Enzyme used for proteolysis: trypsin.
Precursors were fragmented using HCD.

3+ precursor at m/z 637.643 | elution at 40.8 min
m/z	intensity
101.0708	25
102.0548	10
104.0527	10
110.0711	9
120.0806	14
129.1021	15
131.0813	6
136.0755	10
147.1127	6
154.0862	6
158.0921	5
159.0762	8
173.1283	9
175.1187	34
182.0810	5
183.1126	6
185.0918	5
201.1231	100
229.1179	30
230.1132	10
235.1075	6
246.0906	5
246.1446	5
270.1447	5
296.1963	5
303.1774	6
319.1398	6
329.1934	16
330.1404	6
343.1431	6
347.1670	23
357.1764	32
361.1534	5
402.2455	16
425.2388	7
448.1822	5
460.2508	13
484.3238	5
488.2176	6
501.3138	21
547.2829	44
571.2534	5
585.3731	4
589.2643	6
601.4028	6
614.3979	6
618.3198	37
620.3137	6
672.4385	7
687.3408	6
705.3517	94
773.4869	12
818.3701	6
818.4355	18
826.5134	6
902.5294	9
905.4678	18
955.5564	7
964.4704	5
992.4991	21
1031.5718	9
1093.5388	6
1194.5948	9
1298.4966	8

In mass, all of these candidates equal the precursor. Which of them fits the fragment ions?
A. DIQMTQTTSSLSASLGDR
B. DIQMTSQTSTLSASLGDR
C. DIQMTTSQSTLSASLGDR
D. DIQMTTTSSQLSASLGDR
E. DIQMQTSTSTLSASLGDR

Choice A (DIQMTQTTSSLSASLGDR). Matched b and y ions by option: 16 for A, 11 for B, 11 for C, 11 for D and 11 for E.

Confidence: 99%
Fragment matches: [(101.0708, "imm. Q"), (104.0527, "imm. M"), (131.0813, "int. SA-CO"), (158.0921, "y1-NH3"), (159.0762, "int. SA"), (175.1187, "y1"), (201.1231, "a2"), (229.1179, "b2"), (230.1132, "int. TQ"), (330.1404, "y3-NH3"), (343.1431, "int. QMT-H2O"), (347.1670, "y3"), (357.1764, "b3"), (361.1534, "int. QMT"), (460.2508, "y4"), (488.2176, "b4"), (547.2829, "y5"), (571.2534, "b5-H2O"), (589.2643, "b5"), (618.3198, "y6"), (687.3408, "y7-H2O"), (705.3517, "y7"), (818.3701, "b7"), (818.4355, "y8"), (905.4678, "y9"), (992.4991, "y10"), (1093.5388, "y11"), (1194.5948, "y12")]